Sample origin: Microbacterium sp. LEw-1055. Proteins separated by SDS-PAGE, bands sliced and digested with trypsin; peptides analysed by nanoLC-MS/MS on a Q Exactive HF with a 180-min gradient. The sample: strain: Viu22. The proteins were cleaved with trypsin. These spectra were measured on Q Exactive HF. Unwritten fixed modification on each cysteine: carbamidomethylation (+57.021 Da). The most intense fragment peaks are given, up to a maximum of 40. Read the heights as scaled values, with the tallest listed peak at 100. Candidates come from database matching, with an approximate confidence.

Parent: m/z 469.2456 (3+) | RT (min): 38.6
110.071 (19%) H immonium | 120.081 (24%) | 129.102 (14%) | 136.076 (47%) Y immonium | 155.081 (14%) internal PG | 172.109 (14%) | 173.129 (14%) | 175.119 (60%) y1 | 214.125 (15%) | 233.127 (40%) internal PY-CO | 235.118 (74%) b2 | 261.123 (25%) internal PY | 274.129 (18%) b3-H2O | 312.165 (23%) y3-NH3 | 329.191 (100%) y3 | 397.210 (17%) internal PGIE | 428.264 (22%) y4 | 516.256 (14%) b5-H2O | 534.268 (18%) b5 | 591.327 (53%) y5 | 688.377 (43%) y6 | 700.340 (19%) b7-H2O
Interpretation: HPGIEPSPYVPGR
How sure: 0.99
Modifications: none; Molecular formula: C64H96N18O18; Precursor mass error: -0.0 ppm; Matched intensity: 88%; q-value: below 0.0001; Measured neutral mass: 1404.715 Da